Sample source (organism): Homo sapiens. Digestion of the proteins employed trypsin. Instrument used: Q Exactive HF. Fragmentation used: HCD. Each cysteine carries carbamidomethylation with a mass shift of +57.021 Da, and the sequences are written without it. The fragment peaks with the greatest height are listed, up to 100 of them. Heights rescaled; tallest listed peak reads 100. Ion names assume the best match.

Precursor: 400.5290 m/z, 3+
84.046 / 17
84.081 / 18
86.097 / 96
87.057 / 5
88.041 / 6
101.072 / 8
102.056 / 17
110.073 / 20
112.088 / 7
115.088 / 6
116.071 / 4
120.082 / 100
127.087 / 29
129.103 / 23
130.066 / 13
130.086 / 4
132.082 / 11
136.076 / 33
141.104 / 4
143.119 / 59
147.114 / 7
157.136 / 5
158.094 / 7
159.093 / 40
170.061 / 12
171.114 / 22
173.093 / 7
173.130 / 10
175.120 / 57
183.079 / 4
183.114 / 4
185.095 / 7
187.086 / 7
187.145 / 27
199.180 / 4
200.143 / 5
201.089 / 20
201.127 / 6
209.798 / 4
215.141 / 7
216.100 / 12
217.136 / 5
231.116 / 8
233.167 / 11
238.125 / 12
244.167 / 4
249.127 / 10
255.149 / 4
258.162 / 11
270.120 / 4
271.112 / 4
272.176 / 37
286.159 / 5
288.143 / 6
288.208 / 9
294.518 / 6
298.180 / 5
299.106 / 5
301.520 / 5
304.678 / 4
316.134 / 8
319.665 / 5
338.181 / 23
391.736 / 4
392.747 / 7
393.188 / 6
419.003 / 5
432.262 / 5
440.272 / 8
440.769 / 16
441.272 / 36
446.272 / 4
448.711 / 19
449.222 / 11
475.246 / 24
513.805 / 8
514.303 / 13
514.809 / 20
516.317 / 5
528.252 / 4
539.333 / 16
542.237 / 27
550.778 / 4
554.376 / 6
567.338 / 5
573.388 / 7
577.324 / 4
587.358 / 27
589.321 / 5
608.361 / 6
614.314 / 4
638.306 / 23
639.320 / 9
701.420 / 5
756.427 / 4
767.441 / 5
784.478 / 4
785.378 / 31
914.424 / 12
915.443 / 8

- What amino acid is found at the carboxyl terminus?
  It is arginine (R).

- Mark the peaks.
  y1 175.120; y2 338.181; y3 475.246; y3^2+ 238.125; y4 638.306; y5 785.378; y5^2+ 393.188; y6 914.424; b2 286.159; y1-NH3 158.094; y6-H2O^2+ 448.711; y7-NH3^2+ 542.237; a2 258.162; Imm-E-H2O 84.046; Imm-E 102.056; Imm-H 110.073; Imm-R-NH3 112.088; Imm-F 120.082; Imm-Y 136.076; Imm-W 159.093

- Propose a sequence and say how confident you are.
  - VWEFYHYR	99%

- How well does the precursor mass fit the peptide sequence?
  The computed m/z is 400.5259; the error is therefore +7.7 ppm.

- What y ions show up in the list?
  y1, y2, y3, y4, y5 and y6.

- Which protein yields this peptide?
  NAD-dependent protein deacylase sirtuin-5, mitochondrial (SIRT5, Q9NXA8), residues 98 to 105.

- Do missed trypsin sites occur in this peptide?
  Missed sites: 0.